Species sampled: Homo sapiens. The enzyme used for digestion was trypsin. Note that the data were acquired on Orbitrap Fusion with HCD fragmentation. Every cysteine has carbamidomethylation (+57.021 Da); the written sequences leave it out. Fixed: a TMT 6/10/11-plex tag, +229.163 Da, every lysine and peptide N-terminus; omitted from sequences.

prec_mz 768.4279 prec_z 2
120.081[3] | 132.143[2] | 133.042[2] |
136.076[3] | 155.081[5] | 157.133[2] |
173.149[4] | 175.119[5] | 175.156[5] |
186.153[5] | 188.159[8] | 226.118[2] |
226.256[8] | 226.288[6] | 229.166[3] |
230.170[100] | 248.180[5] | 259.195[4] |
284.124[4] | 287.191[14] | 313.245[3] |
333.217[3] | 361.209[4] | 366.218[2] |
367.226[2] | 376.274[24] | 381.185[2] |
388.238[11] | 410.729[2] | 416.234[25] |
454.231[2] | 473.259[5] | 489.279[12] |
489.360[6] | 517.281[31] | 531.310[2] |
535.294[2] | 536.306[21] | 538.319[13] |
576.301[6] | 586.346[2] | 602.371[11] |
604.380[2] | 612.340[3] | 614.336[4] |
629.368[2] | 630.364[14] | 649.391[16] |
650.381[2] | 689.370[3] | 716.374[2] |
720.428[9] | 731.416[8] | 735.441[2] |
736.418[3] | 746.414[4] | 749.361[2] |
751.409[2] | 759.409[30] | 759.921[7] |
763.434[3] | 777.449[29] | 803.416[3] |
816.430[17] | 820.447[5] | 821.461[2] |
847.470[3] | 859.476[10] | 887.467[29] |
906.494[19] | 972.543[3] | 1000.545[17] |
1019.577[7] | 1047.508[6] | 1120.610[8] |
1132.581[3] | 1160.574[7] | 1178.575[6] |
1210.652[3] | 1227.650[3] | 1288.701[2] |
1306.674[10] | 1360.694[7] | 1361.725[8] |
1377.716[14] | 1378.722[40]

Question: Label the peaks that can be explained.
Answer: 376.274: y1+, 536.306: y2+, 649.391: y3+, 720.428: y4+, 777.449: y5+, 906.494: y6+, 1019.577: y7+, 287.191: b1+, 416.234: b2+, 517.281: b3+, 630.364: b4+, 759.409: b5+, 816.430: b6+, 887.467: b7+, 1000.545: b8+, 1160.574: b9+, 259.195: a1+, 388.238: a2+, 602.371: a4+, 731.416: a5+, 859.476: a7+, 1132.581: a9+, 759.921: precursor-NH3++, 133.042: immonium C(cam), 230.170: intact tag

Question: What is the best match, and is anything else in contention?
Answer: GETIEGALCK, 0.99

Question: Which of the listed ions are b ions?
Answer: b1, b2, b3, b4, b5, b6, b7, b8 and b9.

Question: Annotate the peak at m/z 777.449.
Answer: The signal at m/z 777.449 is annotated y5+: the last 5 residues (GALCK), charge 1+.

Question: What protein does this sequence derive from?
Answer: Serine protease FAM111B (FAM111B, Q6SJ93), residues 218 to 227.